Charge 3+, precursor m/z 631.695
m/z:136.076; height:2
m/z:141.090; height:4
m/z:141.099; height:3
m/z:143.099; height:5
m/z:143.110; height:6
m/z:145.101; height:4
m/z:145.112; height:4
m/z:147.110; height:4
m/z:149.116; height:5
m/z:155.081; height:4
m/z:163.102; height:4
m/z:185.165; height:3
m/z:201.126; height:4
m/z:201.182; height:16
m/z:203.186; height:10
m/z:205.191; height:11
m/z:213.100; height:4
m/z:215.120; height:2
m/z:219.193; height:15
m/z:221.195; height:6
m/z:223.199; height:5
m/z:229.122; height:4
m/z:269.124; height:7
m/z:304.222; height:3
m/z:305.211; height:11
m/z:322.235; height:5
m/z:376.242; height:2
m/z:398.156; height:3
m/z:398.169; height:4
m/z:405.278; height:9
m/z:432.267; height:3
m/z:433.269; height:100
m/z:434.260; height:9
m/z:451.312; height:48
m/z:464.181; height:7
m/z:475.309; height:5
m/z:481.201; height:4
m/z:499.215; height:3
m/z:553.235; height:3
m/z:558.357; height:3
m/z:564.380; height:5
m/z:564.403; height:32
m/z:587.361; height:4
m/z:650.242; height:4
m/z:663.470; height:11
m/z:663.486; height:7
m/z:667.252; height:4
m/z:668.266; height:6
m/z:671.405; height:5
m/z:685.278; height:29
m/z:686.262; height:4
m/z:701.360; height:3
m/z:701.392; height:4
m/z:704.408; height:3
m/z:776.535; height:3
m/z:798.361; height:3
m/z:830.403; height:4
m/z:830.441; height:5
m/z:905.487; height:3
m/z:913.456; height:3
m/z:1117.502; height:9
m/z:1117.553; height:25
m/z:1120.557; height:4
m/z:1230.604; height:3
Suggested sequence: [+304.2054]-QPGNETADIVLK[+304.2054] (0.99)
Modified residues: an iTRAQ 8-plex tag on the N-terminus and an iTRAQ 8-plex tag on K12 | Formula: C69[13C]14H141N21[15N]2O26 | Share of listed intensity explained: 50% | Organism: Felis catus | Neutral mass: 1892.063 Da | Order taken from the database: P2-N4, T6-D8
Explained peaks: 433.269 b1, 451.312 y1, 564.403 y2, 1117.553 b8, 305.211 intact tag, 663.470 y3, 405.278 a1, 269.124 internal-PGN, 830.441 b5, 398.169 internal-PGNE, 155.081 internal-PG, 701.392 b4, 913.456 b6-H2O, 1230.604 b9, 499.215 internal-PGNET

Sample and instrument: The origin of the sample is Felis catus. Sample details: time: 7 days post-infection. Peptides were generated by digestion with trypsin. The instrument in this experiment was TripleTOF 5600.